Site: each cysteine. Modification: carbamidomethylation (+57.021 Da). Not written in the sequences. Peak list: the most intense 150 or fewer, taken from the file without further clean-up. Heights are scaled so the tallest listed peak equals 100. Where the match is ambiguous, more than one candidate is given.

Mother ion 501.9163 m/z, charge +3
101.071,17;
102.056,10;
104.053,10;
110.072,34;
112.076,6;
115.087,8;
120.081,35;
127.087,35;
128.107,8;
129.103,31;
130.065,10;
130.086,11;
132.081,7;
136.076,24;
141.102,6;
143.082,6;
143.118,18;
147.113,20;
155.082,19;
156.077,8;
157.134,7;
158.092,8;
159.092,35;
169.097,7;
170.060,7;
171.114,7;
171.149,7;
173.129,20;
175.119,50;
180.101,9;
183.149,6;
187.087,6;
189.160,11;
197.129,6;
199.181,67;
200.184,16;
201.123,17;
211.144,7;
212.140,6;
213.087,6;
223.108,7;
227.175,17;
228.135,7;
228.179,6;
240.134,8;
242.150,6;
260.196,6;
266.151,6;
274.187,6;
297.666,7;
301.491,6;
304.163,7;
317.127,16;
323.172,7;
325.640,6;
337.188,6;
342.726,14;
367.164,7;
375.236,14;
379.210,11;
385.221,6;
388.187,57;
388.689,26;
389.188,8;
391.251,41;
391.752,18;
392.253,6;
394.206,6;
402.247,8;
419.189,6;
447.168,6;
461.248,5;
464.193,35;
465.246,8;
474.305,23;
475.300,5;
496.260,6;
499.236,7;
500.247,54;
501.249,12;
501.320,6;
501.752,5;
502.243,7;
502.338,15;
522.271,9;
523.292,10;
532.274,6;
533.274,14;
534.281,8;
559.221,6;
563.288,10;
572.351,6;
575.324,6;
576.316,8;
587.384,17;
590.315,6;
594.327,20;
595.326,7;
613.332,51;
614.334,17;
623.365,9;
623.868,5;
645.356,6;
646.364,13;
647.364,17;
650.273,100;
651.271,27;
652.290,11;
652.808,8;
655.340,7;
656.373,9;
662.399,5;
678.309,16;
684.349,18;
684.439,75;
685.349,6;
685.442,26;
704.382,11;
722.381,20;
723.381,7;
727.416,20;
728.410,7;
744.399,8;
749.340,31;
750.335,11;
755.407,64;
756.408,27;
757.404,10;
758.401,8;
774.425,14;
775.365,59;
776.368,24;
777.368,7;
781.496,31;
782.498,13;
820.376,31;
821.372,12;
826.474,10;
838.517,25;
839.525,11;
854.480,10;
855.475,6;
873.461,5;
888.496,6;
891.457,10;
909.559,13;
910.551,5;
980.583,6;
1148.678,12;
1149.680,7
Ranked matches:
1. RVEDLAAVWCER (0.99)
Modifications: only the fixed ones
Calculated mass: 1502.7300 Da
Precursor mass error: -1.9 ppm
Explained intensity: 30%
Backbone bonds with an ion: 9 of 11
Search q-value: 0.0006
Source protein: Pre-mRNA-splicing factor SYF1 (RCJMB04_29p4, Q5ZI64)
Measured neutral mass: 1502.727 Da
Fragment assignments:
650.27  y4
755.41  b7
500.25  b4
613.33  b5
175.12  y1
464.19  y3
120.08  b2-17(2+)
159.09  imm(W)
820.38  y6
749.34  y5
651.27  y4+i
756.41  b7+i
727.42  a7
614.33  b5+i
317.13  y4-17(2+)
821.37  y6+i
501.25  b4+i
102.06  imm(E)
826.47  a8
854.48  b8
158.09  y1-17
304.16  y2
325.64  y4(2+)
242.15  internal AAV
855.48  b8+i
385.22  b3
447.17  y3-17

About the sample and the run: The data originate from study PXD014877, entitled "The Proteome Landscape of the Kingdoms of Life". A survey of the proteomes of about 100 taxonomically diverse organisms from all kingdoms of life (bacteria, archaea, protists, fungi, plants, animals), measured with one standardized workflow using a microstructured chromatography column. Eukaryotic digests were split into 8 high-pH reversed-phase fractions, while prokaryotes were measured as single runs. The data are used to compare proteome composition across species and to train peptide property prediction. Recorded for this sample: organism: Gallus gallus; fraction: high-pH fraction 7. The digestion used trypsin. The instrument was Q Exactive, and the fragmentation method was HCD.